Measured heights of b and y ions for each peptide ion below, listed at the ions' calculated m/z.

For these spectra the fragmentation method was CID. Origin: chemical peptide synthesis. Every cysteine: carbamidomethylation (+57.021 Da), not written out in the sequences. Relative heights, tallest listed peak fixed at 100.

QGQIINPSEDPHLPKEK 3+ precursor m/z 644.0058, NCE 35
186.087 1 b2
251.155 1 y4++
276.155 2 y2
314.146 5 b3
376.227 4 y6++
404.250 1 y3
424.753 73 y7++
427.230 8 b4
482.267 2 y8++
501.303 9 y4
540.314 4 b5
546.788 2 y9++
590.304 4 y10++
614.387 3 y5
638.830 6 y11++
654.357 3 b6
658.815 1 b12++
695.852 100 y12++
715.357 1 b13++
751.410 1 b7
751.446 1 y6
752.394 60 y13++
808.936 26 y14++
827.931 2 b15++
848.499 14 y7
872.965 13 y15++
892.452 6 b16++
901.476 6 y16++
963.526 2 y8
1082.511 5 b10
1092.568 1 y9
1276.653 1 y11

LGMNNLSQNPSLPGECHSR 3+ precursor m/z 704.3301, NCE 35
200.109 1 y3++
262.151 2 y2
280.124 2 y4++
302.153 1 b3
344.645 1 y5++
373.156 4 y6++
399.210 4 y3
416.196 5 b4
421.682 59 y7++
478.224 9 y8++
521.740 2 y9++
530.239 6 b5
559.241 6 y4
570.267 36 y10++
627.288 14 y11++
643.323 11 b6
688.283 10 y5
730.355 4 b7
734.833 66 y13++
745.305 10 y6
791.376 26 y14++
842.357 100 y7
848.397 20 y15++
858.414 5 b8
905.418 26 y16++
925.420 3 b17++
955.441 19 y8
970.939 4 y17++
972.457 10 b9
999.449 8 y18++
1042.474 2 y9
1069.510 1 b10
1139.526 12 y10
1156.542 4 b11
1253.569 4 y11
1269.626 10 b12
1423.700 1 b14
1552.742 1 b15
1712.773 1 b16

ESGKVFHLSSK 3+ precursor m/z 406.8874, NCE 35
147.113 8 y1
201.603 2 b4++
217.082 4 b2
217.634 1 y4++
234.145 4 y2
251.137 1 b5++
274.103 1 b3
286.164 38 y5++
321.177 51 y3
359.698 15 y6++
393.201 22 b7++
409.232 9 y7++
434.261 100 y4
449.743 3 b8++
473.279 10 y8++
501.267 3 b5
501.790 93 y9++
536.775 95 b10++
545.306 17 y10++
571.320 23 y5
648.335 2 b6
718.388 2 y6
785.394 1 b7
1072.542 1 b10

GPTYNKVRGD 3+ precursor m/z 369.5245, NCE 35
134.045 1 y1
155.081 14 b2
174.087 1 y3++
191.066 1 y2
223.622 2 y4++
256.129 2 b3
287.669 1 y5++
331.169 1 b6++
344.690 7 y6++
347.167 2 y3
380.703 1 b7++
419.193 1 b4
426.222 15 y7++
446.236 5 y4
458.754 1 b8++
476.746 100 y8++
487.264 1 b9++
525.272 1 y9++
533.235 1 b5
574.331 1 y5
661.330 1 b6
688.374 1 y6
760.399 1 b7
851.437 1 y7